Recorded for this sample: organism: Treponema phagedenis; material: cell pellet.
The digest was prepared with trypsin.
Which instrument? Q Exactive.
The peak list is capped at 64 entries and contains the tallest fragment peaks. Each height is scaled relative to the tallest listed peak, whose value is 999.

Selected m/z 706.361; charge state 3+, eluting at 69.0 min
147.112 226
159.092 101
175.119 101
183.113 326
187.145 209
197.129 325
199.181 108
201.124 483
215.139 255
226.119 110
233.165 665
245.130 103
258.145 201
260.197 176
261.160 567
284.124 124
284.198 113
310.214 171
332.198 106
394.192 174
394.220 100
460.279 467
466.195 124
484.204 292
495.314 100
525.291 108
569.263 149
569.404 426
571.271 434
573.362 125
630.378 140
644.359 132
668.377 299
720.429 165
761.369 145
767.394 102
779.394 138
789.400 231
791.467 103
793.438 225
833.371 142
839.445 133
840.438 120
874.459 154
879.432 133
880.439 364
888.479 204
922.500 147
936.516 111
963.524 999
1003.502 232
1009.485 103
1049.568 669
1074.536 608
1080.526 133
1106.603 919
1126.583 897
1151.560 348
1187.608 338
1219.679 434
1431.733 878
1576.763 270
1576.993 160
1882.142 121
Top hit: ITAEEAAPFIAELYNTAHR (90%)
Formula: C95H145N25O30
Share of listed intensity explained: 19%
Bond coverage: 8 of 18
Fragment assignments: 175.119 -> y1+, 187.145 -> a2+, 197.129 -> b2-H2O+, 215.139 -> b2+, 761.369 -> y6+, 874.459 -> y7+, 1003.502 -> y8+, 1074.536 -> y9+, 1187.608 -> y10+, 1431.733 -> y12+